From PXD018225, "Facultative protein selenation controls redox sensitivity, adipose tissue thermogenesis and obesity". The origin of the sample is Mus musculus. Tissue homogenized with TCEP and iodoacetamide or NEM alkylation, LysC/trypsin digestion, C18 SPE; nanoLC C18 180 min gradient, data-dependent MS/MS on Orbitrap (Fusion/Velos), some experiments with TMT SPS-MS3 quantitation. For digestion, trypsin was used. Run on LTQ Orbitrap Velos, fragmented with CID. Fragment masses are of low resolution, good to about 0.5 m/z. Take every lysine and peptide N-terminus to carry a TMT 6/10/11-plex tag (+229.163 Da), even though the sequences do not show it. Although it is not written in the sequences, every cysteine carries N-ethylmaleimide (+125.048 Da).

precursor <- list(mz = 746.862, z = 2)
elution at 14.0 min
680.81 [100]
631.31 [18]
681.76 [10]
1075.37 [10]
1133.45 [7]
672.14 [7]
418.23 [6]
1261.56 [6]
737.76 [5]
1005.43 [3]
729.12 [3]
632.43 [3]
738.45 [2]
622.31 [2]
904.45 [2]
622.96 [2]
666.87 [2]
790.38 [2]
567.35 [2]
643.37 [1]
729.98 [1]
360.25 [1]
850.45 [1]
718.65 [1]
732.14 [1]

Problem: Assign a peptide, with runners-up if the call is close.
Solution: {"GMPQM(+15.99)NTQQVN": "very strong"}

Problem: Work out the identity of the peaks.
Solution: 360.25 -> y3; 1075.37 -> y9; 418.23 -> b2; 643.37 -> b4; 790.38 -> b5; 904.45 -> b6; 1005.43 -> b7; 1133.45 -> b8; 1261.56 -> b9; 737.76 -> precursor-H2O++

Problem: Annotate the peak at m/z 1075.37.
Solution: The ion observed at m/z 1075.37 is y9. It represents the last 9 residues (PQMNTQQVN), charge 1+.

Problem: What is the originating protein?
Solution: Caprin-1 (Caprin1, Q60865), residues 697 to 707.

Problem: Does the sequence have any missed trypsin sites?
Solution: Zero.